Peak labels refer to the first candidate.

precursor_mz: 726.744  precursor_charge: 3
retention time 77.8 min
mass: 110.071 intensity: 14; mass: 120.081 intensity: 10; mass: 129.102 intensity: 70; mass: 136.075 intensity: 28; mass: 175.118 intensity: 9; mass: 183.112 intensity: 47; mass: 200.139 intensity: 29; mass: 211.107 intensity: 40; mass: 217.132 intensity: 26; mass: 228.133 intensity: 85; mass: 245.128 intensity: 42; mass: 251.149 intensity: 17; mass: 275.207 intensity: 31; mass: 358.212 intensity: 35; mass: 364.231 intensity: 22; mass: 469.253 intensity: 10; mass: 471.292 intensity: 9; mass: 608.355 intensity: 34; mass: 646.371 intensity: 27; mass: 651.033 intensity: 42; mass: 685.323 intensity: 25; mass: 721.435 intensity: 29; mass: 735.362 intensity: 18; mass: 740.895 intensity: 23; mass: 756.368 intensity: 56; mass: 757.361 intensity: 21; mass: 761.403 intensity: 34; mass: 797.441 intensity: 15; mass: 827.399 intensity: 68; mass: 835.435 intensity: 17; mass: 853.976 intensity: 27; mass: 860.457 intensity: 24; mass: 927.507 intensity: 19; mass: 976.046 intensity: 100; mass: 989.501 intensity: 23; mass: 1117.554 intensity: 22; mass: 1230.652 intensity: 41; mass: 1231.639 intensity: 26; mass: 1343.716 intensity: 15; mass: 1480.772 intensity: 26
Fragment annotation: {"110.071": "imm H", "120.081": "imm F", "129.102": "y1-H2O", "200.139": "a2", "211.107": "b2-NH3", "217.132": "int(PF-CO)", "228.133": "b2", "245.128": "int(PF)", "251.149": "int(LH)", "275.207": "y2", "364.231": "int(ILH)", "471.292": "int(PFIL)", "646.371": "y5", "721.435": "int(PFILHI)", "740.895": "y12^2", "761.403": "y6", "797.441": "y13^2", "853.976": "y14^2", "860.457": "y7", "927.507": "y15^2", "976.046": "y16^2", "989.501": "y8", "1117.554": "y9", "1230.652": "y10", "1343.716": "y11", "1480.772": "y12"}
Ranked matches: {"INPFILHILQEVDEEIKK": "99%"}
Modified residues: none
Intensity explained: 65%
Protein: Leucine-rich repeat-containing protein 34 (LRRC34, Q8IZ02)
Position in protein: 68-85
Measured neutral mass: 2177.210 Da

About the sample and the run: The origin of the sample is Homo sapiens. Conditions of this sample: material: ejaculated spermatozoa. The sample was digested using trypsin. For these spectra the fragmentation method was HCD.